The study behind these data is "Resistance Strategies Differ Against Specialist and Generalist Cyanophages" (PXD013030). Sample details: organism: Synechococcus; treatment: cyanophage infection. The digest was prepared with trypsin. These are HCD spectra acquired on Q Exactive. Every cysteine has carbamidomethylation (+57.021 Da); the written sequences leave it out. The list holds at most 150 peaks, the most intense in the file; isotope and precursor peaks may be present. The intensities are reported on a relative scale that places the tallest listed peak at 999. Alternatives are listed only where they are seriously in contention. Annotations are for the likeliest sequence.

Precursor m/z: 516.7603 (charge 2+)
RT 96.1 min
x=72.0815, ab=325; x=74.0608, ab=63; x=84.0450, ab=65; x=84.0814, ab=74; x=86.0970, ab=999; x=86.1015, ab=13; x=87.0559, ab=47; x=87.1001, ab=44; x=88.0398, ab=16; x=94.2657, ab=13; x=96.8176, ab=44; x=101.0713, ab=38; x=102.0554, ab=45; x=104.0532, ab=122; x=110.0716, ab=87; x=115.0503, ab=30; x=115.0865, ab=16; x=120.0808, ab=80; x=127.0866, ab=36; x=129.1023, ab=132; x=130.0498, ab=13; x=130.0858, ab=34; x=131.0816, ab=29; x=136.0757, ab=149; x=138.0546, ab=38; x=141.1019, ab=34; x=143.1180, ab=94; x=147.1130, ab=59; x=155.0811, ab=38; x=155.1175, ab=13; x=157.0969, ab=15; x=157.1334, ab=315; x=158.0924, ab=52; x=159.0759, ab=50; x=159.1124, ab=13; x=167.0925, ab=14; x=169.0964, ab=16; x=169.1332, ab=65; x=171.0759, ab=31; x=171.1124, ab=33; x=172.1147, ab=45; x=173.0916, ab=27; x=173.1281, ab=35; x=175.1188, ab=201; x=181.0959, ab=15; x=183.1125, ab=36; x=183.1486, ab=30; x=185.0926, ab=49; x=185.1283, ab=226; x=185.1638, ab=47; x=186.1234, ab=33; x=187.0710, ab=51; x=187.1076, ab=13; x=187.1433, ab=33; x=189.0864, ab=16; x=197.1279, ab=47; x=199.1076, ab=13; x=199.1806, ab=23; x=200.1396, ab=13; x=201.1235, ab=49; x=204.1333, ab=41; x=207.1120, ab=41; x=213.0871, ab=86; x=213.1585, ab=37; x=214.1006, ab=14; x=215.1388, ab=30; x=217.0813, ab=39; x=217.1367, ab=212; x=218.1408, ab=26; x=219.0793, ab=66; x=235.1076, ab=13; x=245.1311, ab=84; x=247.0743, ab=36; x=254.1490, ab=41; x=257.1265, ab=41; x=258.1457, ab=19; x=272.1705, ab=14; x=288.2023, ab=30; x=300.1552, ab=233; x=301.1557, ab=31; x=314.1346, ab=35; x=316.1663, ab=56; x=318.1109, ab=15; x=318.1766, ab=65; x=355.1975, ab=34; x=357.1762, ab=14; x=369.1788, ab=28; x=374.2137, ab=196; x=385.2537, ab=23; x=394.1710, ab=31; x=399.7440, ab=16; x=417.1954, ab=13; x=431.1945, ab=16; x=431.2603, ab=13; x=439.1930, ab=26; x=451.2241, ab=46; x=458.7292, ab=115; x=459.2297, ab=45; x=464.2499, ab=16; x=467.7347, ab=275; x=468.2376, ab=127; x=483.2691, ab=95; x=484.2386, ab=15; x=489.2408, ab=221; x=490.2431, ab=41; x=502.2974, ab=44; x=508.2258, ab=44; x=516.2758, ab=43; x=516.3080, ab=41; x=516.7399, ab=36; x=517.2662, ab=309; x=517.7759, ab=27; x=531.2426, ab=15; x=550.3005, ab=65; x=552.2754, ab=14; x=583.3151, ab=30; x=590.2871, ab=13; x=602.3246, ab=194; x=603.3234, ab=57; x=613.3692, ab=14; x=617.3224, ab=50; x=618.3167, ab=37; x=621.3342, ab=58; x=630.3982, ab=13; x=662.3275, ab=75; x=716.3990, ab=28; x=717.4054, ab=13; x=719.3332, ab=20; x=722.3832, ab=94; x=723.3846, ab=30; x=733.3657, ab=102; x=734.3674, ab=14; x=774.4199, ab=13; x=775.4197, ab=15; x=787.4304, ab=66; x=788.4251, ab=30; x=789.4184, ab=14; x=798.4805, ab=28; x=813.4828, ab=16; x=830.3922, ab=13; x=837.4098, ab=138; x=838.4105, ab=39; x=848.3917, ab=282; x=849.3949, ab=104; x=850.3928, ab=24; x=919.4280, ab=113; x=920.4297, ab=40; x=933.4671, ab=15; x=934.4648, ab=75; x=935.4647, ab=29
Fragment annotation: y1 +R = 175.1188, y4 +GAA = 374.2137, y5 +D = 489.2408, y6 +L = 602.3246, y7 +M = 733.3657, y8 +D = 848.3917, y9 +A = 919.4280, b2 +LA = 185.1283, b3 +D = 300.1552, b4 +M = 431.1945, y1-NH3 = 158.0924, a2 = 157.1334, internal AD-CO = 159.0759, internal AD = 187.0710, internal ML-CO = 217.1367, internal DM-CO = 219.0793, internal ML = 245.1311, internal DM = 247.0743, internal ADM = 318.1109, internal LDGA = 357.1762, Imm-L/I = 86.0970, Imm-D = 88.0398, Imm-M = 104.0532, Imm-L/I iso1 = 87.1001, internal ML-CO iso1 = 218.1408, b3 iso1 = 301.1557, y5 iso1 = 490.2431, y6 iso1 = 603.3234, y7 iso1 = 734.3674, y8 iso1 = 849.3949, y8 iso2 = 850.3928, y9 iso1 = 920.4297
Sequences that fit:
* LADMLDGAAR (prob. 99%)
Molecular formula: C42H73N13O15S
Calculated monoisotopic mass: 1031.5070 Da
Precursor neutral mass: 1031.506 Da
Further peaks fit a co-eluting peptide: VPDTAVFER (2+, m/z 517.27): b2 = 197.1279, b5 = 484.2386, y4 = 550.3005, y5 = 621.3342, y6 = 722.3832, y7 = 837.4098, y8 = 934.4648